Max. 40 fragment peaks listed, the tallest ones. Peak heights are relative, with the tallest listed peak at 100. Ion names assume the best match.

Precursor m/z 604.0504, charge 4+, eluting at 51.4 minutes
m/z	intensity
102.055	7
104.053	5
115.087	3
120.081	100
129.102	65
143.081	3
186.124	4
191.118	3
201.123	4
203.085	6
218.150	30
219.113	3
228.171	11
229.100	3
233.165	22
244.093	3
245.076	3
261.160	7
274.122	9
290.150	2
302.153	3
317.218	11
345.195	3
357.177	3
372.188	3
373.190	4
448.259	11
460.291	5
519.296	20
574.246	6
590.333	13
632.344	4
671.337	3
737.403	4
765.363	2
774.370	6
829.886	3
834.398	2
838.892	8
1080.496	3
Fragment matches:
ion	m/z
y2	218.150
y3	317.218
y4	448.259
y5	519.296
y6	590.333
y7	737.403
b2	261.160
b4	460.291
b6	632.344
b8	834.398
b16^2	774.370
b17^2	838.892
y2-NH3	201.123
b3-H2O^2	186.124
b16-H2O^2	765.363
b17-H2O^2	829.886
a2	233.165
internal-AA-CO	115.087
internal-AA	143.081
internal-FA-CO	191.118
internal-AM	203.085
internal-FA	219.113
internal-VK	228.171
internal-AGD	244.093
internal-DE	245.076
internal-AAM	274.122
internal-FAA	290.150
internal-AMV	302.153
internal-IGAD	357.177
internal-KAGD	372.188
internal-AAMV	373.190
E immonium	102.055
M immonium	104.053
F immonium	120.081
Proposed peptide: FLKAGDSDGDGKIGADEFAAMVKA 90%
Formula: C105H165N27O36S
Precursor error: +3.9 ppm
Cleavages seen: 11 of 23
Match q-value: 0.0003
Source protein: Parvalbumin (D2KQG1)
Neutral mass: 2412.172 Da

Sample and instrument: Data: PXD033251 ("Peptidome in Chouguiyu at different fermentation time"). Source organism: Siniperca chuatsi. Sample conditions: material: fermented fish (Chouguiyu); treatment: spontaneous fermentation; time: 8 days fermentation; extract: peptide extract (0.01 M HCl, ethanol deproteinised). Was there a digestion step? No, the peptides were measured without protease treatment. Data were collected with HCD fragmentation on Q Exactive HF.